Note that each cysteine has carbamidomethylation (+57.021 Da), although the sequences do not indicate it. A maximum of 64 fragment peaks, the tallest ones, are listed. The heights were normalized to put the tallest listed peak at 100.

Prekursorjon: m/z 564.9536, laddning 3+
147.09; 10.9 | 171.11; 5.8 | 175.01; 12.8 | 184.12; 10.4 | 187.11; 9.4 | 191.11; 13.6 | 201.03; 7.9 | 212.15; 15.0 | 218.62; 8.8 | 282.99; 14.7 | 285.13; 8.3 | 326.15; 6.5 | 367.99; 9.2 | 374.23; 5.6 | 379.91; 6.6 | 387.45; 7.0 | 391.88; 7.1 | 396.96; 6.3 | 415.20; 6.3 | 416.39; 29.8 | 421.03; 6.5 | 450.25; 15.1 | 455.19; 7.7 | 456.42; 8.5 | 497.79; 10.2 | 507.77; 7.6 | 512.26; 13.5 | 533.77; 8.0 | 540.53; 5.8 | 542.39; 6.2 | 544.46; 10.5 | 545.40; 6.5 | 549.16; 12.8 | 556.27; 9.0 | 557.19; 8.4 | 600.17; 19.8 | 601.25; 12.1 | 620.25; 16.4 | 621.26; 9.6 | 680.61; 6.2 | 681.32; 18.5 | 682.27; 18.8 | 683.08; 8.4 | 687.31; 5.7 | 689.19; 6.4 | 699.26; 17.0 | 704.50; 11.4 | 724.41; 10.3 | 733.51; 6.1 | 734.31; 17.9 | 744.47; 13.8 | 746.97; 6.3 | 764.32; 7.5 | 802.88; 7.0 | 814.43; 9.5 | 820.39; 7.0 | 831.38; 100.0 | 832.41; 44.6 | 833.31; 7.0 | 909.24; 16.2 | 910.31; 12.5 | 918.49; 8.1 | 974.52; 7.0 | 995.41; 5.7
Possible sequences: {"QQGASQVYPNAVFQR": 0.99}
Modifications: none | Elemental formula: C74H113N23O23 | Cleavages seen: 8 of 14 | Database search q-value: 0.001 | Protein match: Chaperone protein ClpB (clpB, D6GPV1) | Location: 74-88 | Taxon: Filifactor alocis | Precursor neutral mass: 1691.839 Da
Peaks accounted for:
147.09; 10.9 <?> | 171.11; 5.8 <?> | 175.01; 12.8 <y1> | 184.12; 10.4 <?> | 187.11; 9.4 <?> | 191.11; 13.6 <?> | 201.03; 7.9 <?> | 212.15; 15.0 <?> | 218.62; 8.8 <?> | 282.99; 14.7 <?> | 285.13; 8.3 <y2-18> | 326.15; 6.5 <?> | 367.99; 9.2 <?> | 374.23; 5.6 <?> | 379.91; 6.6 <?> | 387.45; 7.0 <?> | 391.88; 7.1 <?> | 396.96; 6.3 <?> | 415.20; 6.3 <?> | 416.39; 29.8 <y7(2+)> | 421.03; 6.5 <?> | 450.25; 15.1 <y3> | 455.19; 7.7 <b5-17> | 456.42; 8.5 <?> | 497.79; 10.2 <y8(2+)> | 507.77; 7.6 <?> | 512.26; 13.5 <?> | 533.77; 8.0 <?> | 540.53; 5.8 <?> | 542.39; 6.2 <?> | 544.46; 10.5 <?> | 545.40; 6.5 <?> | 549.16; 12.8 <y4> | 556.27; 9.0 <?> | 557.19; 8.4 <?> | 600.17; 19.8 <b6> | 601.25; 12.1 <?> | 620.25; 16.4 <y5> | 621.26; 9.6 <?> | 680.61; 6.2 <?> | 681.32; 18.5 <y12-18(2+) or b7-18> | 682.27; 18.8 <?> | 683.08; 8.4 <?> | 687.31; 5.7 <?> | 689.19; 6.4 <?> | 699.26; 17.0 <b7> | 704.50; 11.4 <?> | 724.41; 10.3 <?> | 733.51; 6.1 <?> | 734.31; 17.9 <y6> | 744.47; 13.8 <?> | 746.97; 6.3 <?> | 764.32; 7.5 <?> | 802.88; 7.0 <?> | 814.43; 9.5 <?> | 820.39; 7.0 <?> | 831.38; 100.0 <y7> | 832.41; 44.6 <y7+i> | 833.31; 7.0 <?> | 909.24; 16.2 <?> | 910.31; 12.5 <?> | 918.49; 8.1 <?> | 974.52; 7.0 <?> | 995.41; 5.7 <?>

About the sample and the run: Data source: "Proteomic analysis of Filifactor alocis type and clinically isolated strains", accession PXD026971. Organism: Filifactor alocis. The sample: material: cells; medium: fastidious anaerobe agar; time: 3 days; extract: tryptic digest (PreOmics iST). Enzyme used for proteolysis: trypsin. Tandem mass spectra were obtained on Orbitrap Fusion by means of HCD fragmentation. MS2 resolution: low (0.5 m/z tolerance).